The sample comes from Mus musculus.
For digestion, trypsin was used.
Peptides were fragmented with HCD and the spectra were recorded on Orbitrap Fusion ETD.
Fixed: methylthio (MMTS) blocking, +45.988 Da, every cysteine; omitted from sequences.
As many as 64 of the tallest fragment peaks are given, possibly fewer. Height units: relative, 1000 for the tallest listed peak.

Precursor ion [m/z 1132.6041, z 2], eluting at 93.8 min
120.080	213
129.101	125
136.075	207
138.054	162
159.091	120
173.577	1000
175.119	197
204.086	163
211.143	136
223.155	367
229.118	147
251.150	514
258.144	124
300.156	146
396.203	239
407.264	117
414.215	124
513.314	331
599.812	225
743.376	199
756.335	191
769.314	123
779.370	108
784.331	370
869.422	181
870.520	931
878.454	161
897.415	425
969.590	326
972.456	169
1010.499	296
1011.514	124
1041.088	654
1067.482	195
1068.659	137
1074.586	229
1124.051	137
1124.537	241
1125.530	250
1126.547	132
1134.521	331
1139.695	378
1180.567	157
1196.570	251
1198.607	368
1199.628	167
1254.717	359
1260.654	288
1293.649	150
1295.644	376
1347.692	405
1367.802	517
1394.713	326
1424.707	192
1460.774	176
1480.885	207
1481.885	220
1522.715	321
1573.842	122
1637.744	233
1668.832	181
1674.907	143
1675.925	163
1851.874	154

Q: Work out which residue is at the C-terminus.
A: R, that is, arginine.

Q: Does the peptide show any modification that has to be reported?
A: No, nothing to report.

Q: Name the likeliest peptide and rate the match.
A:
#1 SGIMEEHLLDAVVPFLPLQR (prob. 99%)

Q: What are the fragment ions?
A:
870.520  y7+
1367.802  y12+
897.415  b8+
1139.695  y10+
1295.644  b12+
784.331  b7+
1254.717  y11+
513.314  y4+
969.590  y8+
1394.713  b13+
1010.499  b9+
1196.570  b11+
1125.530  b10+
1481.885  y13+ M+1
120.080  immonium F
1480.885  y13+
175.119  y1+
756.335  a7+
869.422  a8+
300.156  int(LDA)
1068.659  y9+
258.144  b3+

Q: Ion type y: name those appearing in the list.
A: y1, y4, y7, y8, y9, y10, y11, y12 and y13.

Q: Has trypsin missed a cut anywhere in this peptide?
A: It has none.